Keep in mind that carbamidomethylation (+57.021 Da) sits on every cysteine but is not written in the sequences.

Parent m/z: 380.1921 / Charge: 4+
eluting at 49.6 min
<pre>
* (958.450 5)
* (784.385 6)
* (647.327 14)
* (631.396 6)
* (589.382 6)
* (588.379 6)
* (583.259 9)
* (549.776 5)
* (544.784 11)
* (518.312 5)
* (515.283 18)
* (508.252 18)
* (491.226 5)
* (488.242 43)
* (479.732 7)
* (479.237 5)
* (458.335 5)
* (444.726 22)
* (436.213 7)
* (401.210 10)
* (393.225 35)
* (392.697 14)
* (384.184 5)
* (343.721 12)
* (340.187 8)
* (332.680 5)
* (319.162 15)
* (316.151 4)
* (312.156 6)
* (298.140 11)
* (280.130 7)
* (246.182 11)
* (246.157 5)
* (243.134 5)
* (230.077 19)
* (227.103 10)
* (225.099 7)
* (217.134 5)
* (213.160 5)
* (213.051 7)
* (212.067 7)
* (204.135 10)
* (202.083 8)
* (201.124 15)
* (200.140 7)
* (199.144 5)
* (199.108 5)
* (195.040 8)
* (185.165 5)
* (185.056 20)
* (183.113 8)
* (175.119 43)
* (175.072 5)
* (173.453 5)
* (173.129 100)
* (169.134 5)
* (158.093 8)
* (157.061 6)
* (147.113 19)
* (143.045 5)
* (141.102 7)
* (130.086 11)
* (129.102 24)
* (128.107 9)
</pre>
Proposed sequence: SLDNISSHRDFAR
ID confidence: high, 99%
Mods: none
Chemical formula: C63H100N22O22
Intensity explained: 59%
Cleavages seen: 11 of 12
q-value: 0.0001
Protein: Outer membrane autotransporter barrel domain protein (HMPREF0397_1639, D5REK4)
Order taken from the database: S1-L2
Annotated peaks: 175.119: y1; 246.157: y2; 393.225: y3; 508.252: y4; 332.680: y5++; 401.210: y6++; 444.726: y7++; 488.242: y8++; 544.784: y9++; 201.124: b2; 316.151: b3; 158.093: y1-NH3; 491.226: y4-NH3; 647.327: y5-NH3; 784.385: y6-NH3; 392.697: y6-NH3++; 436.213: y7-NH3++; 958.450: y8-NH3; 479.237: y8-H2O++; 479.732: y8-NH3++; 183.113: b2-H2O; 298.140: b3-H2O; 173.129: a2; 157.061: int SS-H2O; 175.072: int SS; 202.083: int DN-CO; 225.099: int SH; 230.077: int DN

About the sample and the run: The biological source of the sample is Fusobacterium nucleatum subsp. nucleatum ATCC 23726. The sample: strain: ATCC 23726; material: cells; genome: NZ_CP028109.1. Proteins were proteolysed with trypsin. Instrument: Orbitrap Fusion; fragmentation: HCD.